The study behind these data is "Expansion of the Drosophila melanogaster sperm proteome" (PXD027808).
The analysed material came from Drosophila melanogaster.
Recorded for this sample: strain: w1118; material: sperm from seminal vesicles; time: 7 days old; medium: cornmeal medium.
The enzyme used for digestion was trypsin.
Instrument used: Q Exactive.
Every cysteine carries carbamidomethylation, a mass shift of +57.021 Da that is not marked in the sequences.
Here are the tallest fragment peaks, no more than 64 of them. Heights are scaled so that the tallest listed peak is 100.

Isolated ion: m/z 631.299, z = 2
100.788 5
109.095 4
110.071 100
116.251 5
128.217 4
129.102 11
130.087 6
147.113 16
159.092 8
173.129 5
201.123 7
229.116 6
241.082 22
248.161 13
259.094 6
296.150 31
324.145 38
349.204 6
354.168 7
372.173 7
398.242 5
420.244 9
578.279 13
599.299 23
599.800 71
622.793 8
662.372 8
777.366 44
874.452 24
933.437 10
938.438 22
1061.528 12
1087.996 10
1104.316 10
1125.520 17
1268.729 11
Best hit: HWEM[Oxidation]LEATTK - high, 99%
Modified residues: oxidation on M4 | Chemical formula: C55H84N14O18S | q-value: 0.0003 | Stretches of unproven order: H1-W2, E3-M4, L5-E6
Annotation: 110.071 (imm H); 129.102 (y1-H2O); 130.087 (y1-NH3); 147.113 (y1); 159.092 (imm W); 248.161 (y2); 296.150 (a2); 324.145 (b2); 349.204 (y3); 420.244 (y4); 599.299 (p-CH4SO^2+); 662.372 (y6); 874.452 (y8-CH4SO); 938.438 (y8)